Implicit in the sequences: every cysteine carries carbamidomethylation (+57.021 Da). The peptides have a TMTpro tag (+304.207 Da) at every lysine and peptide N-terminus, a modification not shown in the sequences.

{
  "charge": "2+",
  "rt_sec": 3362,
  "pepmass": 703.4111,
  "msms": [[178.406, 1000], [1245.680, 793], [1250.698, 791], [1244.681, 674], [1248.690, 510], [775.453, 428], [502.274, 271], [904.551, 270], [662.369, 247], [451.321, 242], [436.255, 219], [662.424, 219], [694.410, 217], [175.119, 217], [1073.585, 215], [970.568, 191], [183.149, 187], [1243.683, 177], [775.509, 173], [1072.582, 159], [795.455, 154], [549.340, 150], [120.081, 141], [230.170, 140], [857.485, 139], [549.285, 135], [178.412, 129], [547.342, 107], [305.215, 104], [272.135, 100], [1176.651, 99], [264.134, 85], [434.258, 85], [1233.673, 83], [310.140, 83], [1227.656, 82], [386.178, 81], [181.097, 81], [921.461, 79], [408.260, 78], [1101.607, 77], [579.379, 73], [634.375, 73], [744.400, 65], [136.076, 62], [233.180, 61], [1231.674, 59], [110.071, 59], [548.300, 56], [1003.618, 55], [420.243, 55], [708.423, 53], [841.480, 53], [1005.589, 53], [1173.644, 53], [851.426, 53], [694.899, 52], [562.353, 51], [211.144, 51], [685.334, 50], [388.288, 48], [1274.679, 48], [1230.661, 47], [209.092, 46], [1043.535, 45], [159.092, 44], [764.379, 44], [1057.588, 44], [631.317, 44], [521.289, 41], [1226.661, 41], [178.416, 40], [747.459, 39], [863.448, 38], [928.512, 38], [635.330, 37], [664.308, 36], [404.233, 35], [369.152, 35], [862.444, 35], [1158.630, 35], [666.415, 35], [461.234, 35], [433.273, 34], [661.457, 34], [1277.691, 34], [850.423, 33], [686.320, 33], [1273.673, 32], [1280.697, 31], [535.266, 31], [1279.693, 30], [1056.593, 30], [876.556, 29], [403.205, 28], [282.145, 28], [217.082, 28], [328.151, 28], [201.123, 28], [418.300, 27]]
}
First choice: MILLEVNNR (99%)
Modified residues: only the fixed ones
Elemental formula: C55[13C]7H109N15[15N]2O17S
Monoisotopic mass: 1404.8084 Da
Intensity explained: 23%
Cleavages seen: 7 of 8
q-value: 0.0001
Organism: Homo sapiens
Precursor neutral mass: 1404.808 Da
Order not shown by the fragments: none
Matched peaks:
  175.12 y1
  272.14 y2-17
  305.22 cleaved tag
  386.18 y3-17
  403.21 y3
  408.26 a1
  420.24 y7-18(2+)
  436.26 b1
  502.27 y4
  549.34 b2
  631.32 y5
  662.42 b3
  694.41 prec-18(2+)
  694.90 prec-17(2+)
  744.40 y6
  775.51 b4
  857.49 y7
  876.56 a5
  904.55 b5
  970.57 y8
  1003.62 b6

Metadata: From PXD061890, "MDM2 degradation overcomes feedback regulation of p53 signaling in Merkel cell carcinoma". The sample was sourced from Homo sapiens. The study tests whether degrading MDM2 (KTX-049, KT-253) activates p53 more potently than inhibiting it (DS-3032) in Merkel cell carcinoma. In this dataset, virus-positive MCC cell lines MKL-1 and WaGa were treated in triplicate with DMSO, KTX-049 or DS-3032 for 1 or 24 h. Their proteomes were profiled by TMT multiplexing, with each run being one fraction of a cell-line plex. The digestion used trypsin. Instrument used: Orbitrap Fusion Lumos. Fragmentation used: HCD.